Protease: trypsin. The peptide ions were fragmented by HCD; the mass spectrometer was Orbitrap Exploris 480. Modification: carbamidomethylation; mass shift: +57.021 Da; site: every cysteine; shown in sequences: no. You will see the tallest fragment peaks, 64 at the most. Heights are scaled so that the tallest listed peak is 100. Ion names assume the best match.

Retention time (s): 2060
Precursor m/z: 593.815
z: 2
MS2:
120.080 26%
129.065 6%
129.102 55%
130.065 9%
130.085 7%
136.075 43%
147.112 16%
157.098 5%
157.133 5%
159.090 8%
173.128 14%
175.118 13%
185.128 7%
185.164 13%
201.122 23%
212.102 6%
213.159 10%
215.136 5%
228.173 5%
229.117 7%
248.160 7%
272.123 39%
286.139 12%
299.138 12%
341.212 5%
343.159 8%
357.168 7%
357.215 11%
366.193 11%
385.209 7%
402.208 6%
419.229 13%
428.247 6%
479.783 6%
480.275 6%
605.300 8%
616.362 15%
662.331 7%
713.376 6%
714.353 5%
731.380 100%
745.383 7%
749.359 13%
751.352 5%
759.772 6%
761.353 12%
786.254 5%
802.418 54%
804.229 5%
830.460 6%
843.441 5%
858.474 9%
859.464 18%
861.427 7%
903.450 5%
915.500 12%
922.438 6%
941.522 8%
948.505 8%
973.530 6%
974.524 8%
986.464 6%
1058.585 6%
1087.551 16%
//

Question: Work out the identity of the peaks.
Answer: 120.080 is immonium F; 129.102 is a2; 157.098 is b2; 157.133 is int. IA-CO; 175.118 is y1; 185.128 is int. IA; 201.122 is int. DI-CO; 212.102 is int. PN; 229.117 is int. DI; 272.123 is b3; 286.139 is int. GDI; 357.215 is a4; 366.193 is y6++; 385.209 is b4; 402.208 is y3-NH3; 713.376 is y6-H2O; 714.353 is y6-NH3; 731.380 is y6; 751.352 is b8-NH3; 802.418 is y7; 915.500 is y8; 1087.551 is y10

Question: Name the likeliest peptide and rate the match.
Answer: VGDIAPNTPFR (secure, 99%)

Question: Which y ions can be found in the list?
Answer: y1, y6, y7, y8 and y10.

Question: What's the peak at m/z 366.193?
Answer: The peak at m/z 366.193 belongs to y6++, i.e. the last 6 residues (PNTPFR), charge 2+.

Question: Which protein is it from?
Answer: K Homology domain-containing protein (fubl-1, Q17936), residues 408 to 418.